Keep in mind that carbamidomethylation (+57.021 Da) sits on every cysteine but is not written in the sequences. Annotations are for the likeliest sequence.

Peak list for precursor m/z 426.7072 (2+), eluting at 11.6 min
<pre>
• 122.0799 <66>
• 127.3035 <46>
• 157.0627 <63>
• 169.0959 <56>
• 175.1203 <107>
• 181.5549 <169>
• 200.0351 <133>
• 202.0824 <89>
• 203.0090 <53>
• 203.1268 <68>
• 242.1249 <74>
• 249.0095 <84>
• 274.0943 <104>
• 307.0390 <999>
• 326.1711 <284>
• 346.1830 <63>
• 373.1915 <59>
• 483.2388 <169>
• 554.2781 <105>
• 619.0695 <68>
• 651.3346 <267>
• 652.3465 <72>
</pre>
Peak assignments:
175.1203 y1
202.0824 b2
242.1249 y4++
326.1711 y6++
346.1830 y3
483.2388 y4
554.2781 y5
651.3346 y6
Suggested sequence: SNPAHNGR (confidence 0.99)
Monoisotopic mass: 851.3998 Da | Bonds covered: 5 of 7 | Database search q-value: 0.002 | Protein match: Mucin-5AC (MUC5AC, P98088) | Termini: one end was not made by the enzyme | Residues the ladder does not order: S1-N2, N6-G7

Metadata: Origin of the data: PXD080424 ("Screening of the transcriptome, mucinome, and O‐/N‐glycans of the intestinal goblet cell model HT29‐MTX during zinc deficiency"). Source organism: Homo sapiens. The sample was digested using trypsin. Instrument: Orbitrap Eclipse (fragmentation by HCD).